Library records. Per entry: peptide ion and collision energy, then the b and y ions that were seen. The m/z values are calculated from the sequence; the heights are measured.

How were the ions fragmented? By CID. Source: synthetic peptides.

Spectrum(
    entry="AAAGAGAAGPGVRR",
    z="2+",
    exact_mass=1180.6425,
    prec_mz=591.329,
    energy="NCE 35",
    mass=np.array([695.3471, 520.2914, 1007.5381, 555.8100, 484.7729, 641.3842, 470.2358, 399.1987, 175.1190, 420.7436, 584.3627, 712.4213, 840.4799, 271.1401, 456.2621, 342.1772, 392.2328, 541.2729, 356.7143, 851.4370, 783.4584, 968.5385, 214.1186, 331.2201, 504.2727, 911.5170, 430.2885, 487.3099, 598.2944]),
    I=np.array([10000, 7549, 7549, 3469, 3264, 3062, 2856, 2654, 2041, 2041, 2041, 2041, 2041, 1837, 1837, 1428, 1428, 1428, 1021, 816, 612, 612, 408, 408, 408, 408, 204, 204, 204]),
    assignment=["b10", "y12²⁺", "b13", "y13²⁺", "y11²⁺", "y6", "b7", "b6", "y1", "y9²⁺", "y5", "y7", "y9", "b4", "y10²⁺", "b5", "y8²⁺", "b8", "y7²⁺", "b12", "y8", "y11", "b3", "y2", "b13²⁺", "y10", "y3", "y4", "b9"]
)

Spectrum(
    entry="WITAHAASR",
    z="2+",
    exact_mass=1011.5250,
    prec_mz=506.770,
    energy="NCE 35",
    mass=np.array([713.3689, 357.1881, 541.2841, 612.3212, 300.1707, 404.2252, 413.7301, 271.1457, 401.2183, 609.3143, 333.1881, 680.3515, 826.4530, 262.1510, 472.2554, 751.3886]),
    I=np.array([10000, 2600, 2200, 1500, 1300, 1300, 900, 800, 600, 600, 500, 300, 300, 200, 200, 200]),
    assignment=["y7", "y7²⁺", "y5", "y6", "b2", "y4", "y8²⁺", "y5²⁺", "b3", "b5", "y3", "b6", "y8", "y2", "b4", "b7"]
)

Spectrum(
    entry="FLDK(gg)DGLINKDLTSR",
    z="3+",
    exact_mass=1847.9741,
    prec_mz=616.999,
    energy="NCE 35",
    mass=np.array([794.9181, 558.8222, 737.4046, 591.3097, 476.2827, 530.3115, 851.4601, 833.4476, 261.1598, 473.7694, 733.3515, 417.2274, 687.3566, 719.4046, 363.1987, 376.1867, 903.4570, 1016.5411, 1116.6372, 360.2060, 743.8986, 794.4225]),
    I=np.array([10000, 2000, 1600, 1000, 700, 700, 700, 600, 500, 500, 500, 400, 300, 300, 200, 200, 200, 200, 200, 100, 100, 100]),
    assignment=["y13²⁺", "y10²⁺", "y12²⁺", "y5", "y4", "y9²⁺", "y14²⁺", "y7", "b2", "y8²⁺", "b5", "y7²⁺", "b11²⁺", "y6", "y3", "b3", "b7", "b8", "y10", "y6²⁺", "b12²⁺", "b13²⁺"]
)

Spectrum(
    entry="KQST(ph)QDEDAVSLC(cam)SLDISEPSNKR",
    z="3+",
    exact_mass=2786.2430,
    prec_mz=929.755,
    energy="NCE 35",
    mass=np.array([897.3350, 601.3416, 817.4163, 803.3987, 888.4515, 1067.9996, 1045.5272, 1182.4674, 1010.4862, 730.3842, 703.3406, 1132.0289, 771.8107, 1266.0520, 1245.6433, 465.7538, 623.3253, 768.2924, 871.8688, 815.3267, 852.9329, 1405.6740, 525.2068, 1012.3619, 1083.3990, 1158.6113, 409.2118, 523.2673, 635.2534, 653.2654, 759.8827, 1382.5835, 542.2031, 985.9243, 1093.9615, 1186.0040, 1222.5360, 1243.0254, 1269.4995, 1857.7572, 301.1745, 344.1928, 417.2568, 449.1711, 504.2889, 579.8093, 691.7954, 945.9649, 1029.4403, 1142.4879, 1307.0729, 1605.7900, 303.2139, 365.6957, 591.7374, 1542.6141]),
    I=np.array([10000, 3601, 3601, 2300, 2300, 1899, 1700, 1300, 1200, 1100, 1000, 1000, 900, 900, 800, 700, 700, 700, 700, 600, 600, 600, 500, 500, 500, 500, 400, 400, 400, 400, 400, 400, 300, 300, 300, 300, 300, 300, 300, 300, 200, 200, 200, 200, 200, 200, 200, 200, 200, 200, 200, 200, 100, 100, 100, 100]),
    assignment=["b7", "y5", "y7", "y14²⁺", "y16²⁺", "y19²⁺", "y9", "b10", "y18²⁺", "y6", "y12²⁺", "y20²⁺", "b13²⁺", "y22²⁺", "y11", "y8²⁺", "y11²⁺", "b6", "b15²⁺", "b14²⁺", "y15²⁺", "y12", "b4", "b8", "b9", "y10", "y7²⁺", "y9²⁺", "b11²⁺", "b5", "y13²⁺", "b12", "b9²⁺", "b17²⁺", "b19²⁺", "b21²⁺", "y21²⁺", "b22²⁺", "b11", "b16", "y5²⁺", "b3", "y3", "b7²⁺", "y4", "y10²⁺", "b12²⁺", "y17²⁺", "b18²⁺", "b20²⁺", "b23²⁺", "y14", "y2", "y6²⁺", "b10²⁺", "b13"]
)

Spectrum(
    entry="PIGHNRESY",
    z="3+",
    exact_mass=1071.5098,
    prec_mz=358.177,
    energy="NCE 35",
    mass=np.array([488.2358, 446.2252, 431.6937, 182.0812, 403.1830, 203.1159, 338.1879, 668.2998, 402.7092, 269.1132, 211.1441, 398.1558, 260.1373, 405.2245, 554.2569, 334.6536, 268.1656]),
    I=np.array([10000, 7847, 7593, 3796, 3037, 2659, 2152, 2025, 1772, 1646, 1140, 886, 759, 759, 633, 380, 253]),
    assignment=["y8²⁺", "b8²⁺", "y7²⁺", "y1", "y6²⁺", "b4²⁺", "b6²⁺", "y5", "b7²⁺", "y2", "b2", "y3", "b5²⁺", "b4", "y4", "y5²⁺", "b3"]
)